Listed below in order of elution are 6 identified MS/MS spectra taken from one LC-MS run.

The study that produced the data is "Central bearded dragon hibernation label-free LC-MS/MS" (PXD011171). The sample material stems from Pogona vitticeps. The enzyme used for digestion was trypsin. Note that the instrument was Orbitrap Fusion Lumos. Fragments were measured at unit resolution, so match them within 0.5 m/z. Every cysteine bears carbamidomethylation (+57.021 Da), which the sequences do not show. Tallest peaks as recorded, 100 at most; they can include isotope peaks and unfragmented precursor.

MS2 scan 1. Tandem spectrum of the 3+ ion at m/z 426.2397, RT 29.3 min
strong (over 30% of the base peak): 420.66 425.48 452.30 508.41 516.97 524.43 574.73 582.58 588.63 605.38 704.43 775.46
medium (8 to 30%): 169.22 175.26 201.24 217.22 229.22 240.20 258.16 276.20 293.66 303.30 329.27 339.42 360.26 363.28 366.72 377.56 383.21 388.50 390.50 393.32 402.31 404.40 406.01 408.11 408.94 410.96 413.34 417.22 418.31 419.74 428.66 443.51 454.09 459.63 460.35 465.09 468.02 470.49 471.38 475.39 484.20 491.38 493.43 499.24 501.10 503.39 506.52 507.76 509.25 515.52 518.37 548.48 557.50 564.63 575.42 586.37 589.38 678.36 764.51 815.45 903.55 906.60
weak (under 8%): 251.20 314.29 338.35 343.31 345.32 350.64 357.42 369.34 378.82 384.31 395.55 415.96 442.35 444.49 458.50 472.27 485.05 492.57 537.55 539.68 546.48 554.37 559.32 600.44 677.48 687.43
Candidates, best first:
1) IMEKAVSNKTR (99%)
Explained intensity: 31% | Protein: Multifunctional fusion protein (SNAP25, A0A6J0UT97)
Assigned peaks: {"175.26": "y1+", "217.22": "a2+", "258.16": "y2-H2O+", "276.20": "y2+", "303.30": "y5++", "388.50": "y7++", "404.40": "y3+", "420.66": "p-H2O+++", "452.30": "y8++", "516.97": "y9++", "518.37": "y4+", "582.58": "y10++", "605.38": "y5+", "687.43": "y6-NH3+", "704.43": "y6+", "775.46": "y7+", "903.55": "y8+"}

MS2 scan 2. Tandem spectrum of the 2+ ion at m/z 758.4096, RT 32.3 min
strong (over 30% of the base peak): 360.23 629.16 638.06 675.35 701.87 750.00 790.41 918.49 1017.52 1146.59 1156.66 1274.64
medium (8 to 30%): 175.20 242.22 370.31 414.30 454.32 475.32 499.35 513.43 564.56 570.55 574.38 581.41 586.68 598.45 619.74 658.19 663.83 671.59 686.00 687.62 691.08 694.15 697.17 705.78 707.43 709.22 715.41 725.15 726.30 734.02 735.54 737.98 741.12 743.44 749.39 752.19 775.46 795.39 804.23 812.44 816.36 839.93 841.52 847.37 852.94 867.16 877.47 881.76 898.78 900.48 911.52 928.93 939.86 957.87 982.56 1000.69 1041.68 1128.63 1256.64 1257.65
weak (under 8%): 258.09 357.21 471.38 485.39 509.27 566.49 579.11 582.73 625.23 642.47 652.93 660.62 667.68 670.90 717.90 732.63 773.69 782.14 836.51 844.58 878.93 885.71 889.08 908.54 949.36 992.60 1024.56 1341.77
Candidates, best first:
1) LKQEVKDTVDGQR (99%)
Explained intensity: 54% | Protein: GRIP1-associated protein 1 isoform X1 (GRIPAP1, A0ABM5FPX1)
Assigned peaks: {"175.20": "y1+", "242.22": "b2+", "360.23": "y3+", "370.31": "b3+", "471.38": "a4+", "475.32": "y4+", "499.35": "b4+", "509.27": "y9++", "574.38": "y5+", "581.41": "b5-NH3+", "598.45": "b5+", "638.06": "y11++", "675.35": "y6+", "701.87": "y12++", "749.39": "p-H2O++", "790.41": "y7+", "841.52": "b7+", "900.48": "y8-H2O+", "918.49": "y8+", "1017.52": "y9+", "1024.56": "b9-NH3+", "1041.68": "b9+", "1128.63": "y10-H2O+ or a10+", "1146.59": "y10+", "1156.66": "b10+", "1256.64": "y11-H2O+", "1274.64": "y11+", "1341.77": "b12+"}

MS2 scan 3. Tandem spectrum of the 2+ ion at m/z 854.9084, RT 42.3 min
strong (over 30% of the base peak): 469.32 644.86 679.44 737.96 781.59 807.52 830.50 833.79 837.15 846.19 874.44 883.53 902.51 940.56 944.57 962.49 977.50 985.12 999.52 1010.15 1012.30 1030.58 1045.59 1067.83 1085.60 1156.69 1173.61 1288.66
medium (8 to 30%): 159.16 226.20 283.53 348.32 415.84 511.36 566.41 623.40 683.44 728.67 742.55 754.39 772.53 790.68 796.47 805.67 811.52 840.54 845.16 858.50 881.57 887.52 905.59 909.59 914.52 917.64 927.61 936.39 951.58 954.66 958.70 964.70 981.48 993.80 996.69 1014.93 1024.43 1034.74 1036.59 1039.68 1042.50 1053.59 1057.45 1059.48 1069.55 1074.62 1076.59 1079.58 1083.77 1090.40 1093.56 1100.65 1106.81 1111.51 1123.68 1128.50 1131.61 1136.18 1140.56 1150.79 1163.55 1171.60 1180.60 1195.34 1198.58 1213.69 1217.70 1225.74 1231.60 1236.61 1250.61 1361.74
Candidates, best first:
1) FSWGGETHKPAYGSGK (99%)
Explained intensity: 27% | Protein: Myelin basic protein (MBP, A0ABM5GB13)
Assigned peaks: {"159.16": "W immonium", "348.32": "y4+", "511.36": "y5+", "644.86": "y13++", "679.44": "y7+", "737.96": "y14++", "781.59": "y15++", "807.52": "y8+", "846.19": "p-H2O++", "902.51": "b8+", "944.57": "y9+", "1030.58": "b9+", "1045.59": "y10+", "1180.60": "b11-H2O+", "1198.58": "b11+", "1213.69": "y12-H2O+", "1231.60": "y12+", "1288.66": "y13+", "1361.74": "b12+"}

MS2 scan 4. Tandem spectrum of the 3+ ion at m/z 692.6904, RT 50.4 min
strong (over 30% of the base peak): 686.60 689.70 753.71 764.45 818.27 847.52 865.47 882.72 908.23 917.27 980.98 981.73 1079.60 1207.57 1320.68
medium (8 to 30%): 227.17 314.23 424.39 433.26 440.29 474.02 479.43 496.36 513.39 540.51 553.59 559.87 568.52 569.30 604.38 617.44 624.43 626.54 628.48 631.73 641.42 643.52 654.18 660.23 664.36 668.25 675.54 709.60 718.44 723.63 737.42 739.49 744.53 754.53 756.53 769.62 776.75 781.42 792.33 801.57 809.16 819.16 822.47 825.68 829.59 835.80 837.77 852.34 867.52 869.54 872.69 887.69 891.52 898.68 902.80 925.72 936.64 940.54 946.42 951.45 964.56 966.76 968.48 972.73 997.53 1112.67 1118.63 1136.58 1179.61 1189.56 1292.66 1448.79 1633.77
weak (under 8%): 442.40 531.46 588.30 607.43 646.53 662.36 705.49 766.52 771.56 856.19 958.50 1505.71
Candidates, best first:
1) RVMTEFTVDGAIQGQKAQP (99%)
Explained intensity: 46% | Protein: NHS-like protein 2 isoform X1 (NHSL2, A0ABM5EW29)
Assigned peaks: {"227.17": "y2-NH3+", "433.26": "b7++", "531.46": "b9-H2O++", "540.51": "b9++", "559.87": "b10-H2O++", "588.30": "b16+++", "604.38": "b11++", "617.44": "b5+", "628.48": "y6+", "686.60": "p-H2O+++", "744.53": "b14-H2O++", "753.71": "b14++", "756.53": "y7+", "764.45": "b6+", "847.52": "b7-H2O+", "865.47": "b7+", "869.54": "y8+", "872.69": "b16-H2O++", "908.23": "b17-H2O++", "917.27": "b17++", "940.54": "y9+", "964.56": "b8+", "980.98": "b18++", "997.53": "y10+", "1079.60": "b9+", "1112.67": "y11+", "1118.63": "b10-H2O+", "1136.58": "b10+", "1207.57": "b11+", "1320.68": "b12+", "1448.79": "b13+", "1505.71": "b14+", "1633.77": "b15+"}

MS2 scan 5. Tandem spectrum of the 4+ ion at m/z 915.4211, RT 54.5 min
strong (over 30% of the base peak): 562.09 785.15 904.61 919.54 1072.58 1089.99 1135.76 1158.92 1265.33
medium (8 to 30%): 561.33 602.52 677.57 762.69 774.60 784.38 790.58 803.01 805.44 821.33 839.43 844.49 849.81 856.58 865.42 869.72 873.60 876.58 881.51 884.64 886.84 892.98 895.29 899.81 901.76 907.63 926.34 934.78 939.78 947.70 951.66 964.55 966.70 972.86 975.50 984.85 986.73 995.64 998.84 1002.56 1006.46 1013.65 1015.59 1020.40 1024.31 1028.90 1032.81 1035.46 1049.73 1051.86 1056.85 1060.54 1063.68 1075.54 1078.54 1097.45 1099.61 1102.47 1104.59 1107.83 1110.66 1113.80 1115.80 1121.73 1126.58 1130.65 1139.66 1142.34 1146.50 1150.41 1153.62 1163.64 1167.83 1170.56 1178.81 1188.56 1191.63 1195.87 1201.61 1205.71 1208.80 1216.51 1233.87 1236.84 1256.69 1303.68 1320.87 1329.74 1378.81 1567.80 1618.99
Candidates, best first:
1) SRAGSAFLNPEGDSGTEADNDPQLTFYTDPSRSR (90%)
Explained intensity: 21% | Protein: Astrotactin-1 isoform X1 (ASTN1, A0ABM5G9I3)
Assigned peaks: {"602.52": "y5+", "677.57": "b7+", "774.60": "b16++", "790.58": "b8+", "904.61": "b9+", "919.54": "y25+++", "1056.85": "y18++", "1130.65": "b11+", "1135.76": "y20++", "1158.92": "b23++", "1236.84": "y22++", "1265.33": "y23++", "1329.74": "y24++", "1567.80": "y13+"}

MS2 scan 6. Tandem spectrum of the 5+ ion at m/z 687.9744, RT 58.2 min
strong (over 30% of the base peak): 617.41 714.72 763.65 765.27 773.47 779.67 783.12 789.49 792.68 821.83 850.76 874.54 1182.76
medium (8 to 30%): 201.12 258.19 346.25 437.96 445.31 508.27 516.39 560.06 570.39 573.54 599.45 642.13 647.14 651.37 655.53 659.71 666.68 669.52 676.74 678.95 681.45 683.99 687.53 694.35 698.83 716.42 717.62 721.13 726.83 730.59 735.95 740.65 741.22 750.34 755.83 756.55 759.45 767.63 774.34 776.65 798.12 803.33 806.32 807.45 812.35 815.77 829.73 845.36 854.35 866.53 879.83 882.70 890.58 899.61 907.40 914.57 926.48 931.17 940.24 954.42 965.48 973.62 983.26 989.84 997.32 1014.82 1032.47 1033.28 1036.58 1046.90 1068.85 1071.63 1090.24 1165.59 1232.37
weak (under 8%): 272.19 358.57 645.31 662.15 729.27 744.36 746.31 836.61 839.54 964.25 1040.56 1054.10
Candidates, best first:
1) DGVVHGVTTVAEKTKEQVSNVGGAVVTGVTAVAQK (99%)
Explained intensity: 40% | Protein: Alpha-synuclein (SNCA, A0A6J0U1H5)
Assigned peaks: {"258.19": "y2-NH3+", "272.19": "b3+", "346.25": "y3+", "437.96": "y9++", "445.31": "y4+", "508.27": "b5+", "516.39": "y5+", "617.41": "y6+", "678.95": "y15++", "716.42": "y7+", "717.62": "y7+ M+1", "746.31": "b22+++", "765.27": "b23+++ or b8+", "773.47": "y8+", "774.34": "y8+ M+1", "779.67": "y17++", "821.83": "b25+++", "866.53": "b9+", "874.54": "y9+", "890.58": "b17++", "931.17": "b18-H2O++", "940.24": "b18++", "965.48": "b10+", "973.62": "y10+", "1036.58": "b11+", "1040.56": "b20++", "1090.24": "b21++", "1165.59": "b12+", "1182.76": "b24++", "1232.37": "b25++"}